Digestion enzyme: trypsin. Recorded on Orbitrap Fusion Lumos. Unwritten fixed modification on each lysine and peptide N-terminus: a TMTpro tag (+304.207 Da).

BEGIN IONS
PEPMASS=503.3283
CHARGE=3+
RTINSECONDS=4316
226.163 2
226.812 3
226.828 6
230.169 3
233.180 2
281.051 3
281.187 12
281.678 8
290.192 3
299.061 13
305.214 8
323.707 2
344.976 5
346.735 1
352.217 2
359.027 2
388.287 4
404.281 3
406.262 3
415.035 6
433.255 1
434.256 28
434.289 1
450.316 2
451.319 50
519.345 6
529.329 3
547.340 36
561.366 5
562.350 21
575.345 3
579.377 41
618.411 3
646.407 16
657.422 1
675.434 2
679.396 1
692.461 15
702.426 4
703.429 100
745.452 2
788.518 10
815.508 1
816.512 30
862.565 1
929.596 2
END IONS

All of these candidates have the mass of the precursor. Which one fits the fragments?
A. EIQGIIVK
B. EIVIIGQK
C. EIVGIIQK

Candidate C. The b and y ions that match come to 4 for A, 9 for B and 13 for C.

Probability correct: 99%
Fragment matches: 226.163 is y1(2+), 281.678 is y2-17(2+), 290.192 is y2(2+), 305.214 is cleaved tag, 346.735 is y3(2+), 406.262 is a1, 434.256 is b1, 434.289 is y1-17, 451.319 is y1, 519.345 is a2, 529.329 is b2-18, 547.340 is b2, 561.366 is y2-18, 562.350 is y2-17, 579.377 is y2, 618.411 is a3, 646.407 is b3, 675.434 is y3-17, 692.461 is y3, 703.429 is b4, 788.518 is y4-17, 816.512 is b5, 862.565 is y5, 929.596 is b6